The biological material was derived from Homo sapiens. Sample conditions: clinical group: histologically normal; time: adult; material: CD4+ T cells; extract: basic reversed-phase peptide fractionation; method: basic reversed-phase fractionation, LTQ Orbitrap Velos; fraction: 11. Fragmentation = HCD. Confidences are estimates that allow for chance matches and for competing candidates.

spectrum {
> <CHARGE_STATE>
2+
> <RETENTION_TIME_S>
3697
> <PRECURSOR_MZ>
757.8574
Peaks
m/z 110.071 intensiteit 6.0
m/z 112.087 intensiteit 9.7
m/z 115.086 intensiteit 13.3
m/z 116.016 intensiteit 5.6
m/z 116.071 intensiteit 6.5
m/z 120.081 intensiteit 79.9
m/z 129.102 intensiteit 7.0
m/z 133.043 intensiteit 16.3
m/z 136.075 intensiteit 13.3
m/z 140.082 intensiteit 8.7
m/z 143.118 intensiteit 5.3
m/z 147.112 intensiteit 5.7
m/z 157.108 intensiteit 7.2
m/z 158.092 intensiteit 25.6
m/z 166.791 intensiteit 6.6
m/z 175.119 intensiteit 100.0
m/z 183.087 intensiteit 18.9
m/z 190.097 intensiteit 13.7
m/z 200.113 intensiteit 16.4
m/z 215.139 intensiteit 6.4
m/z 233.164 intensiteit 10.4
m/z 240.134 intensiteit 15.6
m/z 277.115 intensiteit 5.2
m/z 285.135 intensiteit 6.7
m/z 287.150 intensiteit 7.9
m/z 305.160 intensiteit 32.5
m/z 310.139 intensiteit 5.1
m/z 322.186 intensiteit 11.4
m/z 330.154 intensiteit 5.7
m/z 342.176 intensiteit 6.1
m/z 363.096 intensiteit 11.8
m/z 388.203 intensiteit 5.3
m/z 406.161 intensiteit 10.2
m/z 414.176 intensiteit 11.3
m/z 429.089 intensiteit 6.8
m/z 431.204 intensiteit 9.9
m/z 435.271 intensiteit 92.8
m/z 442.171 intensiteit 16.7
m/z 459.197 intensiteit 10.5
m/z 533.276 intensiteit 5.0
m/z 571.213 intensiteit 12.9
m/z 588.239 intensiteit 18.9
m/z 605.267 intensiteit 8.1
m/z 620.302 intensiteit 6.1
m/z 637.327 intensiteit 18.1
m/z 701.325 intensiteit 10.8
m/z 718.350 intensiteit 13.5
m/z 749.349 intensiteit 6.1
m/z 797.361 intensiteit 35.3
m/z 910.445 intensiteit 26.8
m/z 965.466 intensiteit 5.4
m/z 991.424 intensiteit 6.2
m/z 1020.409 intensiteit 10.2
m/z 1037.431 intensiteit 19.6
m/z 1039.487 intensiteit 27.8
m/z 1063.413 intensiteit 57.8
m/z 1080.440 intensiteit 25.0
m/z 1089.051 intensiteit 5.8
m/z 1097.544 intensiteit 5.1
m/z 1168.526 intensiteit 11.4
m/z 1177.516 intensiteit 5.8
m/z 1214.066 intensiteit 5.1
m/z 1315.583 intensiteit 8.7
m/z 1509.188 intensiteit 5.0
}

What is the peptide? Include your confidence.
#1 (+43.01)-RFEELC(+57.02)SDLFR: confident, 99%

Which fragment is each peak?
175.119 → y1 +R
322.186 → y2 +F
435.271 → y3 +L
637.327 → y5 +SD
797.361 → y6 +C(+57.02)
910.445 → y7 +L
1039.487 → y8 +E
1168.526 → y9 +E
200.113 → b1 +(+43.01)-R
605.267 → b4 +FEE
718.350 → b5 +L
1080.440 → b8 +C(+57.02)SD
157.108 → y1-H2O
158.092 → y1-NH3
305.160 → y2-NH3
533.276 → y4-NH3
620.302 → y5-NH3
330.154 → b2-NH3
459.197 → b3-NH3
588.239 → b4-NH3
701.325 → b5-NH3
1063.413 → b8-NH3
749.349 → prec-NH3++
277.115 → internal-FE
363.096 → internal-C(+57.02)SD
406.161 → internal-FEE
112.087 → imm R-NH3
120.081 → imm F
133.043 → imm C(cam)

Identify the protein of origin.
Heat shock 70 kDa protein 1A (HSPA1A, P0DMV8), residues 301 to 311 (shared; other genes: 3).

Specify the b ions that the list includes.
b1, b4, b5 and b8.

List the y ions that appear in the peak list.
y1, y2, y3, y5, y6, y7, y8 and y9.

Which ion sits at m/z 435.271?
The peak at m/z 435.271 is the ion y3, which here means the last 3 residues (LFR), charge 1+.